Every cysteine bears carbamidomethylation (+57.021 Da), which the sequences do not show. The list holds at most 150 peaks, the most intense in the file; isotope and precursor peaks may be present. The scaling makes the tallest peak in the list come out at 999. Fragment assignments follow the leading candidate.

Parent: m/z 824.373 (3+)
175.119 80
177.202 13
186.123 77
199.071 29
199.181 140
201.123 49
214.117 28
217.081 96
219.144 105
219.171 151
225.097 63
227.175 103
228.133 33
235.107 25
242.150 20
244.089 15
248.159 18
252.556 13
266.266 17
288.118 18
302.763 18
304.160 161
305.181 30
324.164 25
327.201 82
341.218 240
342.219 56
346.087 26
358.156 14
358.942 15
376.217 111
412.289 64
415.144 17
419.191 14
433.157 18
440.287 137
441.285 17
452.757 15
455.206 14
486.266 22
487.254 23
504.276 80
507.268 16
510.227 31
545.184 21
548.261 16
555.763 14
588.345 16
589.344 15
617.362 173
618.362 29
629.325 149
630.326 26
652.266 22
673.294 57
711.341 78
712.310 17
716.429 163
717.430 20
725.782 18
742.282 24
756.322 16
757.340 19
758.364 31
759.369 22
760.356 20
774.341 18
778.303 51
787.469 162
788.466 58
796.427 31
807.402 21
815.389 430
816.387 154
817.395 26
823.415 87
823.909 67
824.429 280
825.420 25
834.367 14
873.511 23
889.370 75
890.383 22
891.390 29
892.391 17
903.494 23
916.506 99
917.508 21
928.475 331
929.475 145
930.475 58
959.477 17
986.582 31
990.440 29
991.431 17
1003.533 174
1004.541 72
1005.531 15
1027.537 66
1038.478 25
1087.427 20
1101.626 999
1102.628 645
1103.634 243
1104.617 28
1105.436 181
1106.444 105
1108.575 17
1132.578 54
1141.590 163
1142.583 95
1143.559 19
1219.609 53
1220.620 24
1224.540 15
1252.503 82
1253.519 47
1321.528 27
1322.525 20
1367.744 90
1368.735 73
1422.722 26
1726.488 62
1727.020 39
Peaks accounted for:
248.159 → y2
288.118 → internal SEA
305.181 → y3
324.164 → b3
341.218 → internal VLQ
342.219 → internal VLQ iso1
376.217 → y4
433.157 → internal TDTD
486.266 → y5-18
487.254 → y5-17
504.276 → y5
510.227 → b5
617.362 → y6
618.362 → y6 iso1
673.294 → b6
716.429 → y7
717.430 → y7 iso1
725.782 → b13-18^2+
756.322 → b7-18
774.341 → b7
778.303 → b14^2+
787.469 → y8
788.466 → y8 iso1
889.370 → b8
916.506 → y9
917.508 → y9 iso1
1003.533 → y10
1004.541 → y10 iso1
1087.427 → b10-18
1105.436 → b10
1106.444 → b10 iso1
1132.578 → y11
1219.609 → y12
1220.620 → y12 iso1
1252.503 → b11
1321.528 → b12-18
1322.525 → b12-18 iso1
Potential peptides:
1) SVHGEYTDTDFSESEAVLQAGTK - high
Modifications: none | Molecular formula: C105H159N27O42 | Monoisotopic mass: 2470.1136 Da | Neutral mass: 2470.097 Da

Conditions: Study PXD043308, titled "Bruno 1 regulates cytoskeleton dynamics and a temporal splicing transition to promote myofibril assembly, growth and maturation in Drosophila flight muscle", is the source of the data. Material from Drosophila melanogaster was analysed. Sample details: material: flight muscle. Protease for the digest: trypsin. The peptide ions were fragmented by HCD; the mass spectrometer was Q Exactive HF.